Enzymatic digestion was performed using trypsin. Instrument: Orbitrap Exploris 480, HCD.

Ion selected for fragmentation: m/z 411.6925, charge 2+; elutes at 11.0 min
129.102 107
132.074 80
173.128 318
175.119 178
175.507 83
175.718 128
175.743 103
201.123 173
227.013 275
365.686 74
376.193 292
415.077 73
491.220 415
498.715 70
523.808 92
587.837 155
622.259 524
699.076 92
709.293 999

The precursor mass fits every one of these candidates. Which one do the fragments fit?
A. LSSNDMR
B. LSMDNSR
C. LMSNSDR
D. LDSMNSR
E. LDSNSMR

Answer: B
Series b and y, matched ions: 4 for A, 6 for B, 3 for C, 3 for D and 2 for E.

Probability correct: 99%
Annotation: 709.293 y6 | 622.259 y5 | 491.220 y4 | 173.128 a2 | 376.193 y3 | 175.119 y1 | 201.123 b2